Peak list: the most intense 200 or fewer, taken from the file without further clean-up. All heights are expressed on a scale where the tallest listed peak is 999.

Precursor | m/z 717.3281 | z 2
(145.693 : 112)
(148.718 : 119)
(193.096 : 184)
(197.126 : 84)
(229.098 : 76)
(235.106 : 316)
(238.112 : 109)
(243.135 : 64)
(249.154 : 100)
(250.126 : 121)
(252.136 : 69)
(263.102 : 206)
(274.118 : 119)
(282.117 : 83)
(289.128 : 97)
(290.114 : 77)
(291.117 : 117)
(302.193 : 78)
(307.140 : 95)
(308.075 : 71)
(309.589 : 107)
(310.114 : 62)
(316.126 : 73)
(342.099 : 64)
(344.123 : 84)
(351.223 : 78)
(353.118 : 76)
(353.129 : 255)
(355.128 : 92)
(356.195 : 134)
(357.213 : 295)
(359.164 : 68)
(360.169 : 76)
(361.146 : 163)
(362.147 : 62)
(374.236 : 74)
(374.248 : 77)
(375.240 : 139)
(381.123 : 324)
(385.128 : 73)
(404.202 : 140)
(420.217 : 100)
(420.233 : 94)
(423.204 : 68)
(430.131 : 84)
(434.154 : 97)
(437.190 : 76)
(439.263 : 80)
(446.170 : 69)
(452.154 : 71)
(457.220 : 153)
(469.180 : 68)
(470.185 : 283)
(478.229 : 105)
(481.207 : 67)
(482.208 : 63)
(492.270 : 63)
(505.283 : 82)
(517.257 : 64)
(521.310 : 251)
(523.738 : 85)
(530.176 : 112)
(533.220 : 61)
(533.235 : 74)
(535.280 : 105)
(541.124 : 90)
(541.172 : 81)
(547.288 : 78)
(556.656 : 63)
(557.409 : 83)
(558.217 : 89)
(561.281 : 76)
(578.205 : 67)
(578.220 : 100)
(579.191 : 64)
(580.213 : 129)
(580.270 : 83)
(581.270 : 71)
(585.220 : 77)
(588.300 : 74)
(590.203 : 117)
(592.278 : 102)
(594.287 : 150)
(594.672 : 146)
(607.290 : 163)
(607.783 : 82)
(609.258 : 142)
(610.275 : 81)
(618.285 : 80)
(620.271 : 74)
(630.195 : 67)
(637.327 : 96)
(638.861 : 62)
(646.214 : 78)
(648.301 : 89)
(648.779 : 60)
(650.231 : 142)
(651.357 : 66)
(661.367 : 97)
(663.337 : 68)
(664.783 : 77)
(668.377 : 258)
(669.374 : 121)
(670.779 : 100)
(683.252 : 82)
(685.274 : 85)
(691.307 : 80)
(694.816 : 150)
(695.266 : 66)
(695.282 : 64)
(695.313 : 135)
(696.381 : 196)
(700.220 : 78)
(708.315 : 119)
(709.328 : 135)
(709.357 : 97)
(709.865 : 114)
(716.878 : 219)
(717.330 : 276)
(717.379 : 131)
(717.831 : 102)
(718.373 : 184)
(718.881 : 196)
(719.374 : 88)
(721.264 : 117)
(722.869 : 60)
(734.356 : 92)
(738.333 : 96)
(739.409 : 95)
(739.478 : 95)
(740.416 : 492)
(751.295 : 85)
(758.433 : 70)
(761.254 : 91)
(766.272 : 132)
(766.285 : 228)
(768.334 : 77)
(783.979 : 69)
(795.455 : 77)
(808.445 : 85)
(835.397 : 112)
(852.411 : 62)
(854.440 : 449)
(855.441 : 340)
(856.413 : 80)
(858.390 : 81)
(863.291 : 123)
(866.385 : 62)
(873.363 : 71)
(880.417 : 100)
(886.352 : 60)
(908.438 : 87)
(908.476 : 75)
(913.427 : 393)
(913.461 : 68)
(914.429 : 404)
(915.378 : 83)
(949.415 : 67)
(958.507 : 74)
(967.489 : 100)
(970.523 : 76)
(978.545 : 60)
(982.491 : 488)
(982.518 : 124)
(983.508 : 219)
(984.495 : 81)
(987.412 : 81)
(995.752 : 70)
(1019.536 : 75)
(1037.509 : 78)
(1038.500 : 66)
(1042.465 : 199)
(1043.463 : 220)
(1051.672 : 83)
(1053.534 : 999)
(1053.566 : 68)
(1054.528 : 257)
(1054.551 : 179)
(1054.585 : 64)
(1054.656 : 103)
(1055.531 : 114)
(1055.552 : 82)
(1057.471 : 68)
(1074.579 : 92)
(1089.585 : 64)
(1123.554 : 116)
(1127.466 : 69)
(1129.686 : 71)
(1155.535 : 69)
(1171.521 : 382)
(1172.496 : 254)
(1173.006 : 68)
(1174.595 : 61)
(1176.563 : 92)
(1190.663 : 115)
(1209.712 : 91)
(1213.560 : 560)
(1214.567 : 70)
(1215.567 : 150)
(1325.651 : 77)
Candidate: (+57.02)-YC(+57.02)AQDAFFQVK
P(correct): 90%
Formula: C65H92N16O19S
Intensity explained: 24%
Cleavages seen: 8 of 10
Measured neutral mass: 1432.642 Da
Residues the ladder does not order: Q9-K11
Peak labels: 374.236 is y3; 521.310 is y4; 668.377 is y5; 739.409 is y6; 854.440 is y7; 982.491 is y8; 1053.534 is y9; 1213.560 is y10; 607.290 is y10^2; 381.123 is b2; 452.154 is b3; 580.213 is b4; 766.285 is b6; 357.213 is y3-NH3; 651.357 is y5-NH3; 434.154 is b3-H2O; 193.096 is a1; 353.129 is a2; 708.315 is precursor-H2O^2; 717.330 is precursor^2; 423.204 is int(FFQ); 481.207 is int(DAFF); 717.831 is precursor^2 isotope; 855.441 is y7 isotope; 1214.567 is y10 isotope

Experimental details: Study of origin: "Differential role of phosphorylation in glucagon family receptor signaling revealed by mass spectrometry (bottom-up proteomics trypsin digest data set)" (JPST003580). Material from Homo sapiens was analysed. Sample details: strain: FreeStyle 293-F; material: cells; treatment: biotinylated GCGR agonist; dose: 1 µM; time: 10 min. Enzymatic digestion was performed using trypsin.